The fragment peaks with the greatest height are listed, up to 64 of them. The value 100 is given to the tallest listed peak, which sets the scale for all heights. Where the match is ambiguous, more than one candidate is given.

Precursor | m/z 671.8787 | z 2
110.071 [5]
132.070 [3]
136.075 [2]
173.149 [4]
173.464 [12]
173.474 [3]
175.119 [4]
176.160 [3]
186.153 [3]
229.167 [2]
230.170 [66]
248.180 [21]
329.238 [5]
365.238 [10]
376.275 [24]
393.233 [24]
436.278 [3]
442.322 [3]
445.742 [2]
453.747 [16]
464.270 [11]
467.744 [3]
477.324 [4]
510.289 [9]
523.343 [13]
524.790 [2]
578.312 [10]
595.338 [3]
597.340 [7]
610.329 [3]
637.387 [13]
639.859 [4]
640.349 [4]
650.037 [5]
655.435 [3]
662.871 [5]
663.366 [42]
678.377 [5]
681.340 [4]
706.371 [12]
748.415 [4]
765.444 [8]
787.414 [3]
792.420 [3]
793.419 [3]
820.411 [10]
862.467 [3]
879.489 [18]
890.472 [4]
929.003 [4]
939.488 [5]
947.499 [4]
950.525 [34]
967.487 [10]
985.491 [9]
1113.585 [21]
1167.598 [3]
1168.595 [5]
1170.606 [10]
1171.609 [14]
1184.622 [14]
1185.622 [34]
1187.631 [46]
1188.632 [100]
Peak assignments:
- 136.075: imm Y
- 230.170: cleaved tag
- 365.238: a1+
- 376.275: y1+
- 393.233: b1+
- 436.278: a2+
- 464.270: b2+
- 523.343: y2+
- 578.312: b3+
- 637.387: y3+
- 662.871: precursor-H2O++
- 663.366: precursor-NH3++
- 678.377: a4+
- 706.371: b4+
- 748.415: y4-NH3+
- 765.444: y4+
- 792.420: a5+
- 793.419: a5+ M+1
- 820.411: b5+
- 862.467: y5-NH3+
- 879.489: y5+
- 939.488: a6+
- 950.525: y6+
- 967.487: b6+
ID: [TMT6plex]-YANQNFK[TMT6plex]
Probability correct: 0.99
PTMs: a TMT 6/10/11-plex tag on the N-terminus and a TMT 6/10/11-plex tag on K7
Calculated mass: 1341.7447 Da
Explained intensity: 45%
Bonds covered: 6 of 6
Protein: CoA-binding domain-containing protein (CTHT_0036710, G0S7L1)

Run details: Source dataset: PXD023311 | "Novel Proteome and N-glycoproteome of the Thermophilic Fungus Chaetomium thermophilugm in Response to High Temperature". Species sampled: Thermochaetoides thermophila. Sample details: strain: CGMCC 3.17990; material: mycelium; medium: CCM medium; time: 3 days growth; temperature: 30, 50 and 55 °C mixed in one TMT set; fraction: 15. The digestion used trypsin. How were the spectra acquired? On Q Exactive Plus, using HCD.